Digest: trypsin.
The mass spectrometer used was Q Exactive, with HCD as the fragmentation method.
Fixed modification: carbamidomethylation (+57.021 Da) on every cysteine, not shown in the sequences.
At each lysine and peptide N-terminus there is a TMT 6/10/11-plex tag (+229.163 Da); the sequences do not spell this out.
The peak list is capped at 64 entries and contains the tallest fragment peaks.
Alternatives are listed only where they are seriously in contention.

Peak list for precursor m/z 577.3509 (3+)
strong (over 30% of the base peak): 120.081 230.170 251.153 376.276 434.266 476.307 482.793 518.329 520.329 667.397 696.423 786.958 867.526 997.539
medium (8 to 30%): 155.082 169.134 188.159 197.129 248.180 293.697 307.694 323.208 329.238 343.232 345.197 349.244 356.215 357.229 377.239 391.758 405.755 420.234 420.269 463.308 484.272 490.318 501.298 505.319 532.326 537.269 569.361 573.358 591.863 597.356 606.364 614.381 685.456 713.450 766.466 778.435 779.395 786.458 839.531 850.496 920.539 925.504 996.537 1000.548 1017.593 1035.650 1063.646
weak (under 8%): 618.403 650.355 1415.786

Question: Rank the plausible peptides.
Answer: {"DRLVPGPVFGSK": "near certain"}

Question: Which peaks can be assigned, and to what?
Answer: F immonium = 120.081; internal PG = 155.082; internal VP-CO = 169.134; internal VP = 197.129; tag ion = 230.170; b2 2+ = 251.153; b3 2+ = 307.694; b1 = 345.197; b4 2+ = 357.229; y1 = 376.276; b5 2+ = 405.755; b6 2+ = 434.266; y2 = 463.308; b7 2+ = 482.793; b2-NH3 = 484.272; b2 = 501.298; y3 = 520.329; b8 2+ = 532.326; b3-NH3 = 597.356; b3 = 614.381; y4 = 667.397; a4 = 685.456; b4-NH3 = 696.423; b4 = 713.450; y5 = 766.466; a6 = 839.531; b6-NH3 = 850.496; b6 = 867.526; y7 = 920.539; y8 = 1017.593; a8 = 1035.650; b8 = 1063.646

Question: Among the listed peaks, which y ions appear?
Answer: y1, y2, y3, y4, y5, y7 and y8.

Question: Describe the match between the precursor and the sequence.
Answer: The calculated m/z is 577.3504, so the error is +0.9 ppm.